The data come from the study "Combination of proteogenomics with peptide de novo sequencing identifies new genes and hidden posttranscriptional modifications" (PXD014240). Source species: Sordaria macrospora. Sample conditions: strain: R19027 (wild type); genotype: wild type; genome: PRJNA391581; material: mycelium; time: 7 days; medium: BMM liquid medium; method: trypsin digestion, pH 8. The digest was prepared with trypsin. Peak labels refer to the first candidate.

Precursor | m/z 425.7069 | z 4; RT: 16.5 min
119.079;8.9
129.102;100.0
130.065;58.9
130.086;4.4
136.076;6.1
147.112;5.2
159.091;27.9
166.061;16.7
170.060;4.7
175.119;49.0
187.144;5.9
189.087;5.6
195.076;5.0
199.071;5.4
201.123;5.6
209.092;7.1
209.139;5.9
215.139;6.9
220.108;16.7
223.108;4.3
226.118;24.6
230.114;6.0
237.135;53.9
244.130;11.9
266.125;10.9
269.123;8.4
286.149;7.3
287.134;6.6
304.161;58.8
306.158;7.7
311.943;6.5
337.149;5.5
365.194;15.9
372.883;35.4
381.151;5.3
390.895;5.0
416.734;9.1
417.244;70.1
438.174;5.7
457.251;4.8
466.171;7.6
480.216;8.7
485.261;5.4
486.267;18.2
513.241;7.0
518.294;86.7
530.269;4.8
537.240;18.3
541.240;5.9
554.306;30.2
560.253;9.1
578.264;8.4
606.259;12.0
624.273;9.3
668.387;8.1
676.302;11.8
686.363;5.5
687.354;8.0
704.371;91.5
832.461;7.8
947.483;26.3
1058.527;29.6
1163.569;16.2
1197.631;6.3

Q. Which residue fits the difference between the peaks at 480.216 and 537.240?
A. The separation is 57.024, consistent with glycine (G) at residue mass 57.021.

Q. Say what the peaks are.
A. y1 (175.12); y2 (304.16); y3 (417.24); y4 (518.29); y5 (704.37); y6 (832.46); y6++ (416.73); y7 (947.48); y9 (1163.57); b2 (237.14); b3 (365.19); b4 (480.22); b5 (537.24); b5++ (269.12); b6 (624.27); y2-H2O (286.15); y2-NH3 (287.13); y5-H2O (686.36); y5-NH3 (687.35); y8-H2O (1058.53); b6-H2O (606.26); a2 (209.14); internal TL-CO (187.14); internal TL (215.14); internal DK (244.13); internal HQ (266.13); internal HQD (381.15); internal HQDG (438.17); imm(W) (159.09)

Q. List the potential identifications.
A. VHQDGSEDKWTLER, 0.99